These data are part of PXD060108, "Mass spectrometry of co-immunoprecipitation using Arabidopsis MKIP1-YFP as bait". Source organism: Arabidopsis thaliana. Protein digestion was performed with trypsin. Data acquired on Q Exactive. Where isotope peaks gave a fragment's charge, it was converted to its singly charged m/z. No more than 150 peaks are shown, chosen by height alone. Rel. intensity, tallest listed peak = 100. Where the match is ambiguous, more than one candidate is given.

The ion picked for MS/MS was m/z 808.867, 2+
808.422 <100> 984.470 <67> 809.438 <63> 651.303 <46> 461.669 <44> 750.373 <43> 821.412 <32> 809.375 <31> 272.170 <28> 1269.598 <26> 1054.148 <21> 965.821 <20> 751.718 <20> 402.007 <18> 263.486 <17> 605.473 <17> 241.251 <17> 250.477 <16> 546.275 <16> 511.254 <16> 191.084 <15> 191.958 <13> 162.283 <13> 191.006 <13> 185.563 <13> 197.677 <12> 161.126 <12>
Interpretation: SMEADVYAVSYEPR - probable
Modified residues: none
Elemental formula: C70H105N17O25S
Explained intensity: 34%
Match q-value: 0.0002
Observed mass: 1615.719 Da
Peak labels:
- 984.470: y8+
- 651.303: y5+
- 750.373: y6+
- 821.412: y7+
- 272.170: y2+
- 1269.598: y11+
- 191.084: a2+